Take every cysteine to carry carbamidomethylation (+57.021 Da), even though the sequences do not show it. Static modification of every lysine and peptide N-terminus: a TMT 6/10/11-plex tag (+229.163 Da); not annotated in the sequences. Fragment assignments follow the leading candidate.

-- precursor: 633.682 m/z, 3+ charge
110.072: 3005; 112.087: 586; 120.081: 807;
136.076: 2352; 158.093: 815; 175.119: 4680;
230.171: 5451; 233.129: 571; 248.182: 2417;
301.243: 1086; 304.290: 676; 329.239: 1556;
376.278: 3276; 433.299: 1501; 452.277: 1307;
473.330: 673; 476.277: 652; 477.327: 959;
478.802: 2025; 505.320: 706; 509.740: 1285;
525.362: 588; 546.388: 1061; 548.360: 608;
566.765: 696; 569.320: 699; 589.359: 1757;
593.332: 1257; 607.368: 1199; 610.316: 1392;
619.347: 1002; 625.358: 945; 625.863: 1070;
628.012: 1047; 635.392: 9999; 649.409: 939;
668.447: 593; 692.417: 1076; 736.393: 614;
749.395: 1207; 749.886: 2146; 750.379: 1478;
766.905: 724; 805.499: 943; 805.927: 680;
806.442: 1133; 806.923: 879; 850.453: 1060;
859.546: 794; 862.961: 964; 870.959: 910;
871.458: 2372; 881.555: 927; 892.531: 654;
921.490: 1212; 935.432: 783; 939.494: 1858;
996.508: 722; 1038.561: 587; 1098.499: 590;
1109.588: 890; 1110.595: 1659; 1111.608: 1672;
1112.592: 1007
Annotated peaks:
110.07	imm. H
112.09	imm. R-NH3
158.09	y1-NH3
175.12	y1
230.17	tag ion
509.74	b7 2+
566.77	b8 2+
610.32	b3
628.01	parent-NH3 3+
668.45	y6
766.91	y14 2+
806.44	b5-H2O
862.96	b14 2+
881.56	y8
Peptide call: HNELTGDNVGPLILR and a sodium ion in place of a proton (+21.982 Da), position not fixed by the fragments
Probability correct: 0.90
Protein match: CDGSH iron-sulfur domain-containing protein 2 (Cisd2, A0ABK0LB68); Species: Rattus norvegicus

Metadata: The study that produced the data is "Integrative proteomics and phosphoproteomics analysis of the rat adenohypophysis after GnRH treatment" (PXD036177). Sample from Rattus norvegicus. Sample details: material: adenohypophysis; multiplexed conditions: negative control and GnRH (gonadorelin) treated. Proteins were cut into peptides with trypsin. Setup: Q Exactive HF, HCD.